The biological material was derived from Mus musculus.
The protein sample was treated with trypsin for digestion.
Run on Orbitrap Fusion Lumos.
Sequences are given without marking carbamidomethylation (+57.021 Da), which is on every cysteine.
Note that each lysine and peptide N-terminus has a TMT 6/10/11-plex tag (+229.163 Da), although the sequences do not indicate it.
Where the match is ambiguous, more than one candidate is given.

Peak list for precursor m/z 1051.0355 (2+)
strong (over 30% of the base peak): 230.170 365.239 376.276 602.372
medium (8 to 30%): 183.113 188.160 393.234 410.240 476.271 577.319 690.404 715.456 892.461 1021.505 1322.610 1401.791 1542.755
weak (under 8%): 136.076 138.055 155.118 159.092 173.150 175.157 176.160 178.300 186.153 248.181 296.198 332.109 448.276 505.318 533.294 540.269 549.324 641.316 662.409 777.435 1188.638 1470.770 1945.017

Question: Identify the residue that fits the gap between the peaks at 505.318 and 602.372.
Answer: A gap of 97.054 fits proline (P), residue mass 97.053.

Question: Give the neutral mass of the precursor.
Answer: 2100.056 Da, where the mass equals 2 times (m/z − 1.00728).

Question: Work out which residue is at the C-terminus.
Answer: K (lysine).

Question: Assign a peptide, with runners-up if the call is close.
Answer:
* YM[Oxidation]TISDEWDIPEK [99%]

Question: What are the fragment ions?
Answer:
m/z 136.076: immonium Y
m/z 159.092: immonium W
m/z 230.170: tag ion
m/z 332.109: int SDE
m/z 365.239: a1
m/z 376.276: y1
m/z 393.234: b1
m/z 476.271: b2-64
m/z 505.318: y2
m/z 540.269: b2
m/z 577.319: b3-64
m/z 602.372: y3
m/z 641.316: b3
m/z 690.404: b4-64
m/z 715.456: y4
m/z 777.435: b5-64
m/z 892.461: b6-64
m/z 1021.505: b7-64
m/z 1322.610: b9-64

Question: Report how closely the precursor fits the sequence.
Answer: The calculated m/z equals 1051.0318; accordingly, the error equals +3.5 ppm.

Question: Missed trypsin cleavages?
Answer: There are none.

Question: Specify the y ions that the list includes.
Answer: y1, y2, y3 and y4.